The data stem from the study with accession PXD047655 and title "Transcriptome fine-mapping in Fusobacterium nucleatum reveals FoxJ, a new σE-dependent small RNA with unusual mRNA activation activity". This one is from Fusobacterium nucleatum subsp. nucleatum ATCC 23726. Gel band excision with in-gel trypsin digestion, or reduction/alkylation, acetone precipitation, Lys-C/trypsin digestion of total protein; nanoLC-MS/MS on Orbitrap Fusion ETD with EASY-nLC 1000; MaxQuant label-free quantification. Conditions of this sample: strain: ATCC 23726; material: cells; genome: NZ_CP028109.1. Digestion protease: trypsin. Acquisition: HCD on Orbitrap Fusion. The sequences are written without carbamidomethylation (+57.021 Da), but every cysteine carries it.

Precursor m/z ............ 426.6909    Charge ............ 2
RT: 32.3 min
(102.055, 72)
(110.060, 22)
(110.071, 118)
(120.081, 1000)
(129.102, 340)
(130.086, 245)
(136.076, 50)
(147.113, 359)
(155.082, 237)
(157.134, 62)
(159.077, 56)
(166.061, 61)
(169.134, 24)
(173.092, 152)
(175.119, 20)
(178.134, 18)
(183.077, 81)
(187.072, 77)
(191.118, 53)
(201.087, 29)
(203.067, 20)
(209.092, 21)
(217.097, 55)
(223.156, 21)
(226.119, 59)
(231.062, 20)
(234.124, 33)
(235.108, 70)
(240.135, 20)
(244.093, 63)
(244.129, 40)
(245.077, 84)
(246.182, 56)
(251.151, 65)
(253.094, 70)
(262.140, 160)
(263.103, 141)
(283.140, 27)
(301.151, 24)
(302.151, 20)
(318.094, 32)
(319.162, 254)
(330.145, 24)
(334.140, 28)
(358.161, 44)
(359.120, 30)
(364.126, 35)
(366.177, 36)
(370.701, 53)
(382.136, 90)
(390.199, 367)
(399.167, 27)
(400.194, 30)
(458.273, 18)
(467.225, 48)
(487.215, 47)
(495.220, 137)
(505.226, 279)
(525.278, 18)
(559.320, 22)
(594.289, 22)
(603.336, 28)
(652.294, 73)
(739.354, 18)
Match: EAFDAGDK (0.99)
PTMs: none; Theoretical neutral mass: 851.3661 Da; Error: +1.3 ppm; Intensity explained: 68%; Cleavages seen: 6 of 7; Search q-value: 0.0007; Species: Fusobacterium nucleatum; Observed mass: 851.367 Da; Residues whose order the peaks leave open: E1-A2
Identified fragments:
(102.055, 72) (a_1)
(110.060, 22) (unknown)
(110.071, 118) (unknown)
(120.081, 1000) (immonium F)
(129.102, 340) (y_1-H2O)
(130.086, 245) (y_1-NH3)
(136.076, 50) (unknown)
(147.113, 359) (y_1)
(155.082, 237) (unknown)
(157.134, 62) (unknown)
(159.077, 56) (internal DA-CO)
(166.061, 61) (unknown)
(169.134, 24) (unknown)
(173.092, 152) (a_2)
(175.119, 20) (unknown)
(178.134, 18) (unknown)
(183.077, 81) (b_2-H2O)
(187.072, 77) (internal DA)
(191.118, 53) (unknown)
(201.087, 29) (b_2)
(203.067, 20) (unknown)
(209.092, 21) (unknown)
(217.097, 55) (unknown)
(223.156, 21) (unknown)
(226.119, 59) (unknown)
(231.062, 20) (unknown)
(234.124, 33) (unknown)
(235.108, 70) (internal FD-CO)
(240.135, 20) (unknown)
(244.093, 63) (internal DAG)
(244.129, 40) (y_2-H2O)
(245.077, 84) (unknown)
(246.182, 56) (unknown)
(251.151, 65) (unknown)
(253.094, 70) (unknown)
(262.140, 160) (y_2)
(263.103, 141) (internal FD)
(283.140, 27) (unknown)
(301.151, 24) (y_3-H2O)
(302.151, 20) (unknown)
(318.094, 32) (unknown)
(319.162, 254) (y_3)
(330.145, 24) (b_3-H2O)
(334.140, 28) (internal AFD)
(358.161, 44) (unknown)
(359.120, 30) (internal DAGD)
(364.126, 35) (unknown)
(366.177, 36) (unknown)
(370.701, 53) (unknown)
(382.136, 90) (unknown)
(390.199, 367) (y_4)
(399.167, 27) (unknown)
(400.194, 30) (unknown)
(458.273, 18) (unknown)
(467.225, 48) (unknown)
(487.215, 47) (y_5-H2O)
(495.220, 137) (unknown)
(505.226, 279) (y_5)
(525.278, 18) (unknown)
(559.320, 22) (unknown)
(594.289, 22) (unknown)
(603.336, 28) (unknown)
(652.294, 73) (y_6)
(739.354, 18) (unknown)